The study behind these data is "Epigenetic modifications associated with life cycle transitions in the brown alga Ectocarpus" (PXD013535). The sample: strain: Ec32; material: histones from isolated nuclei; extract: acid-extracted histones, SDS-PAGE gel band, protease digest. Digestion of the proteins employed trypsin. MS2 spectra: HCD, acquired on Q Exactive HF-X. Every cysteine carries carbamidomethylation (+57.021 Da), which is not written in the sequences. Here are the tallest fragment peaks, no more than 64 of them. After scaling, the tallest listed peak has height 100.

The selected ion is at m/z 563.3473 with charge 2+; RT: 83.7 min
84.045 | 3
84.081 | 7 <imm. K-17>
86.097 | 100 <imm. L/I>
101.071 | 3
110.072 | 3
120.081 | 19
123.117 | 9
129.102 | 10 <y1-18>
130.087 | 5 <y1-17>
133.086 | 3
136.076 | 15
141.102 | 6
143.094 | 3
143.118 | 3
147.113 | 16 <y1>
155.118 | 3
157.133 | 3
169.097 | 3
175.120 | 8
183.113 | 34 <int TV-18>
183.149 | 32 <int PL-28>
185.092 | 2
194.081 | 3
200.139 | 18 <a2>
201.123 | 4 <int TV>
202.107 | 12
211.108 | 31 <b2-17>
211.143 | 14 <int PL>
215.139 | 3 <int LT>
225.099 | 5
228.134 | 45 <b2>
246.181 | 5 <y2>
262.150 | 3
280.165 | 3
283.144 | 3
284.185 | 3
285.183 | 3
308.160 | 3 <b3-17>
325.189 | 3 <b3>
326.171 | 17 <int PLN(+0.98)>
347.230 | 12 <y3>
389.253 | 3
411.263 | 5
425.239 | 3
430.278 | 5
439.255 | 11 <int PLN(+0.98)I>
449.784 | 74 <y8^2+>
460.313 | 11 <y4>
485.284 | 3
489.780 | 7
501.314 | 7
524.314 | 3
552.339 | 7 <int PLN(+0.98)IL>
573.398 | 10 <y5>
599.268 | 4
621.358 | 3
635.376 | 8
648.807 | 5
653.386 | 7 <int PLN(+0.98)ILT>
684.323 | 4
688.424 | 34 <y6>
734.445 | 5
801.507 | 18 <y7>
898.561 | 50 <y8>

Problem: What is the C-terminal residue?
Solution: Lysine [K].

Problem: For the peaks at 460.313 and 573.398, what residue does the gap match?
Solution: They sit 113.085 apart, and that matches leucine or isoleucine (L/I) (residue mass 113.084).

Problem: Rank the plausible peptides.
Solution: LNPLN(+0.98)ILTVK [confident, 99%]

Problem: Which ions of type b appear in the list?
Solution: b2 and b3.

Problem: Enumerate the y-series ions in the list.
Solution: y1, y2, y3, y4, y5, y6, y7 and y8.